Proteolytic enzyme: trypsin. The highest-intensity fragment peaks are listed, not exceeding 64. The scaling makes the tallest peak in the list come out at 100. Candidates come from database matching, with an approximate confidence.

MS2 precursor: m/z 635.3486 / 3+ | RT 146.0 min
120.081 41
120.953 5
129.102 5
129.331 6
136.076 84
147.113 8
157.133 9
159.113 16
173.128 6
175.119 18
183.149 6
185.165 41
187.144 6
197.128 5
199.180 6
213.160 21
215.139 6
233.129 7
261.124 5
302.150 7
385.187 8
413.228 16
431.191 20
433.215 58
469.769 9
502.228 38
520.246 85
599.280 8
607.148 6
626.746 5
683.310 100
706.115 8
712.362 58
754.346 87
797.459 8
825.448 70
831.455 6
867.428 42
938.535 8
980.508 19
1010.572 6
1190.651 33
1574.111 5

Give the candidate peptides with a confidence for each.
1. LVPGFEAPILLAYSGSNR (confidence 0.99)

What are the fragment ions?
683.31: y6; 754.35: y7; 520.25: y5; 136.08: immonium Y; 433.22: y4; 867.43: y8; 185.17: a2; 120.08: immonium F; 502.23: internal PGFEA; 1190.65: y11; 213.16: b2; 431.19: internal PGFE; 980.51: y9; 175.12: y1; 599.28: internal PGFEAP; 302.15: internal PGF; 197.13: internal VP

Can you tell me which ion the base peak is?
The signal at m/z 683.310 is annotated y6: the last 6 residues (YSGSNR), charge 1+.

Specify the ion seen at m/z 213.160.
Ion: b2. m/z: 213.160. Corresponds to the first 2 residues (LV), charge 1+.

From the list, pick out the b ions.
b2.

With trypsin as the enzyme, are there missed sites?
None.